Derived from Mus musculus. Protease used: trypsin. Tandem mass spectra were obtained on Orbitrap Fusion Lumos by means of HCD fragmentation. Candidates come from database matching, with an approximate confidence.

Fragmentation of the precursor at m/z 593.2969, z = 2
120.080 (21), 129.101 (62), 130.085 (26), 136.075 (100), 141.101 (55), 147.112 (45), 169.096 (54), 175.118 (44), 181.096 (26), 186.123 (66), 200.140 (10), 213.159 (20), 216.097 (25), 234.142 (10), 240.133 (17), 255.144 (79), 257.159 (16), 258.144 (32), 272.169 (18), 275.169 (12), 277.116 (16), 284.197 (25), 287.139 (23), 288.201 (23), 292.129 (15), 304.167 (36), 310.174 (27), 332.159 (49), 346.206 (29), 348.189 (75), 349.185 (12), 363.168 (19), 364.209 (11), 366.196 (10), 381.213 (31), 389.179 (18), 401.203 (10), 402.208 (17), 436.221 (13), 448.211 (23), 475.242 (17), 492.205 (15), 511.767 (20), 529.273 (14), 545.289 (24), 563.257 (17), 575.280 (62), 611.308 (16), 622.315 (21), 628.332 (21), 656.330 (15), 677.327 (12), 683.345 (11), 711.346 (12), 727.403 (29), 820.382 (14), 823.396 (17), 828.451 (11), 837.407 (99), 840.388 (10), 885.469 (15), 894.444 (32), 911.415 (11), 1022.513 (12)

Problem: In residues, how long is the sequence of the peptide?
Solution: 9 residues in total.

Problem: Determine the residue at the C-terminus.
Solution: Lysine (K)

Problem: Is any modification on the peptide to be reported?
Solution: Yes, the peptide bears carbamidomethylation on K2.

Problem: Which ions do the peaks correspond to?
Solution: 147.112: y1 +K, 275.169: y2 +Q, 346.206: y3 +A, 475.242: y4 +E, 622.315: y5 +F, 837.407: y7 +SQ, 1022.513: y8 +K[Carbamidomethyl], 511.767: y8 2+, 349.185: b2 +YK[Carbamidomethyl], 436.221: b3 +S, 711.346: b5 +QF, 840.388: b6 +E, 911.415: b7 +A, 129.101: y1-H2O, 130.085: y1-NH3, 257.159: y2-H2O, 258.144: y2-NH3, 820.382: y7-NH3, 332.159: b2-NH3, 683.345: a5, 492.205: internal-SQFE, 120.080: Imm-F, 136.075: Imm-Y

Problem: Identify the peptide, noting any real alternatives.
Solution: YK[Carbamidomethyl]SQFEAQK
Assignment confidence: 90%

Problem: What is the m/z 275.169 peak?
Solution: The ion at m/z 275.169 is y2, corresponding to the last 2 residues (QK), charge 1+.

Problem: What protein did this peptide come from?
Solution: Isocitrate dehydrogenase [NADP] cytoplasmic (Idh1, O88844), residues 235 to 243.

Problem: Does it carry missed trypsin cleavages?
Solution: None.

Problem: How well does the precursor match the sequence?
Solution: Compared with the calculated m/z (593.2986), the error amounts to -2.8 ppm.